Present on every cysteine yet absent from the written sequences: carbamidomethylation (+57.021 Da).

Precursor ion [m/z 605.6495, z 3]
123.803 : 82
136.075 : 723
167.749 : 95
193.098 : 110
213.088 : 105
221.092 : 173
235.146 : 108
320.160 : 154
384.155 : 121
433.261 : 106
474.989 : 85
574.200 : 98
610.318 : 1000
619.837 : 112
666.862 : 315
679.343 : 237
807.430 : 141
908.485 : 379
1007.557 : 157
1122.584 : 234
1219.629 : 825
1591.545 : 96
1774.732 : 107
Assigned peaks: 610.318 y10^2+ | 1219.629 y10 | 136.075 imm(Y) | 908.485 y7 | 666.862 y11^2+ | 679.343 y5 | 1122.584 y9 | 221.092 b2 | 1007.557 y8 | 320.160 int(GYV) | 807.430 y6 | 384.155 b3 | 193.098 a2 | 213.088 int(PD)
Top hit: YGYVLPDVTKDELFR
Certainty: near certain, 99%
Runners-up: none in contention
Mods: none; Chemical formula: C85H127N19O25; Monoisotopic mass: 1813.9251 Da; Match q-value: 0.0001

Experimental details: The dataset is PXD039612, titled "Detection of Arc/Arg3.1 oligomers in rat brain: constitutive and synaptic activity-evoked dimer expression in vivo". The sample was obtained from Rattus norvegicus. enzyme=trypsin. The measurements used Orbitrap Exploris 480 as the mass spectrometer and HCD for fragmentation.